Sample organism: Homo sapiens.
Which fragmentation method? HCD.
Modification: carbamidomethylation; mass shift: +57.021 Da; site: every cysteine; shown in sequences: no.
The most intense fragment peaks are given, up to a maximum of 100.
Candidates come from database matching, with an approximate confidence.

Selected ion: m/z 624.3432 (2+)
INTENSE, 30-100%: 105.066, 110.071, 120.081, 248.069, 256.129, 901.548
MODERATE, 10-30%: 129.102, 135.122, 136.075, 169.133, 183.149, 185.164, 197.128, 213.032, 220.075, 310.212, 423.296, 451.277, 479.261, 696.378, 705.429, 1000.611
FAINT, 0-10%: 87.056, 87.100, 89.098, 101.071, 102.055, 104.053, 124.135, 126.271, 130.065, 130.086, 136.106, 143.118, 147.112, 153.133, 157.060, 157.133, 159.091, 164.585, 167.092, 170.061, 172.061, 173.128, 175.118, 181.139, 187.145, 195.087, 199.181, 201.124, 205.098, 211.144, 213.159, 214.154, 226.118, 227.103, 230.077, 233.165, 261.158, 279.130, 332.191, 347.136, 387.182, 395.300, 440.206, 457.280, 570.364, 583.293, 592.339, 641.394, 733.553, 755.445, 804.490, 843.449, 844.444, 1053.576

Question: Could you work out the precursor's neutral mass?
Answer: 1246.672 Da, from (m/z − 1.00728) × 2.

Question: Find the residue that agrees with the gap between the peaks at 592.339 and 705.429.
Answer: The spacing comes out at 113.090. That corresponds to leucine or isoleucine (L/I), residue mass 113.084.

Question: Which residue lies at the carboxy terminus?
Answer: Residue: lysine (K).

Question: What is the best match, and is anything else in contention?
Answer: SCVPVLIFANK [firm, 99%]

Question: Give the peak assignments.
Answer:
87.056  N immonium
120.081  F immonium
129.102  y1-H2O
130.086  y1-NH3
147.112  y1
169.133  int(VP-CO)
185.164  int(VL-CO)
197.128  int(VP)
213.159  int(VL)
220.075  a2
248.069  b2
261.158  y2
310.212  int(PVL)
332.191  y3
347.136  b3
423.296  int(PVLI)
451.277  y8^2
479.261  y4
570.364  int(PVLIF)
592.339  y5
705.429  y6
804.490  y7
901.548  y8
1000.611  y9

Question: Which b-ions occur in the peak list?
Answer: b2 and b3.

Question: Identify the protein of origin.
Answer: ADP-ribosylation factor-like protein 3 (ARL3, P36405), residues 117 to 127.

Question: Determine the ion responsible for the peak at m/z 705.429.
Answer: m/z 705.429 is assigned as y6, that is, the last 6 residues (LIFANK), charge 1+.

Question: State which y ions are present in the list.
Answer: y1, y2, y3, y4, y5, y6, y7, y8 and y9.